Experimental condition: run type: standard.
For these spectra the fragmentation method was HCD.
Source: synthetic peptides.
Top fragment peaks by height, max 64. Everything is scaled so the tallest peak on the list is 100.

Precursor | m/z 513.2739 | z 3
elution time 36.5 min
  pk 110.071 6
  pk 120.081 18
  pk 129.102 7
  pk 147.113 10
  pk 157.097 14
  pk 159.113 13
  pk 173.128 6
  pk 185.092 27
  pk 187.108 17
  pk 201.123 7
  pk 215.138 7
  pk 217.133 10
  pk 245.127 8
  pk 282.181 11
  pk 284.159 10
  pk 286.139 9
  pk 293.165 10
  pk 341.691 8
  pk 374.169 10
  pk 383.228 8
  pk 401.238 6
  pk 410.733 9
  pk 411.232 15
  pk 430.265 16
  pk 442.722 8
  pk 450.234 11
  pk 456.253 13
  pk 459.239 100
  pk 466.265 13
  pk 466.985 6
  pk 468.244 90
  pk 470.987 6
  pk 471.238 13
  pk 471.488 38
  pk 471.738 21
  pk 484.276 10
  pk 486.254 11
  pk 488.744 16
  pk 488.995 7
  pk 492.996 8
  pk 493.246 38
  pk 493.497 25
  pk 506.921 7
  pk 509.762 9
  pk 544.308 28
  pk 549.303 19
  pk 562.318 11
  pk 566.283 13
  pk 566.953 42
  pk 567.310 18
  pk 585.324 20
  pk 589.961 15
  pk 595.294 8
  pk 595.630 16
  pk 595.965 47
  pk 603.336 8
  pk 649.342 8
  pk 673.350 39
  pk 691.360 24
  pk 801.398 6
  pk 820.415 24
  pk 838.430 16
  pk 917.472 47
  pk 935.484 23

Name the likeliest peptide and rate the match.
VSITTTPFENTSIK
Confidence: very high, 99%

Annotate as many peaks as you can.
147.11 → y1
562.32 → y5
691.36 → y6
838.43 → y7
935.48 → y8
468.24 → y8²⁺
187.11 → b2
401.24 → b4
603.34 → b6
129.10 → y1-H2O
430.27 → y4-H2O
544.31 → y5-H2O
673.35 → y6-H2O
820.42 → y7-H2O
917.47 → y8-H2O
459.24 → y8-H2O²⁺
509.76 → y9-H2O²⁺
282.18 → b3-H2O
383.23 → b4-H2O
484.28 → b5-H2O
585.32 → b6-H2O
159.11 → a2
173.13 → internal SI-CO
201.12 → internal SI
215.14 → internal IT
217.13 → internal PF-CO
245.13 → internal PF
374.17 → internal PFE
120.08 → immonium F

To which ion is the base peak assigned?
m/z 459.239 is assigned as y8-H2O²⁺, that is, the last 8 residues (PFENTSIK), charge 2+ after loss of water.

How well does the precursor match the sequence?
From the calculated m/z, 513.2751, an error of -2.4 ppm follows.

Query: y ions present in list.
y1, y5, y6, y7 and y8.

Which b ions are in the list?
b2, b4 and b6.